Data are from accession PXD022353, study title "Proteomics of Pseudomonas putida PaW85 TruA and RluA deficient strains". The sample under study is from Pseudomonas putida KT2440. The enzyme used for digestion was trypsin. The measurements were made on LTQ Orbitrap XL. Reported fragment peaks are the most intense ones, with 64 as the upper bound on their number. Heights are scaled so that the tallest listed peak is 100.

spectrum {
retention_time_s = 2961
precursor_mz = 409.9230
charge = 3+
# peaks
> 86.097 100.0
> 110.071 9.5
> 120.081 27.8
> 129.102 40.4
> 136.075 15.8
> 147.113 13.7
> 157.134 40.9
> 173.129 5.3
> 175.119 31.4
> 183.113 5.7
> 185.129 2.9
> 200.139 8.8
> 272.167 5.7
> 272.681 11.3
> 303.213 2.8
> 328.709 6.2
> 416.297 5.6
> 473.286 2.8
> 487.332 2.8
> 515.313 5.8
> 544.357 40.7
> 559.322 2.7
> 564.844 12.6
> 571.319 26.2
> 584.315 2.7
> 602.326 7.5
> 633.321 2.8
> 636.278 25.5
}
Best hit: VVRESIGAIKR
Estimated confidence: 0.50
Other candidates: VVRESLGAIKR 0.50
The I/L forms fit the peaks equally well.
Identified fragments for the leading candidate: 86.097 imm(L/I), 157.134 int. AI-CO, 175.119 y1+, 185.129 int. AI, 200.139 y3-NH3++, 272.681 y5++, 303.213 y2+, 416.297 y3+, 487.332 y4+, 515.313 y9++, 544.357 y5+, 564.844 y10++, 571.319 b5+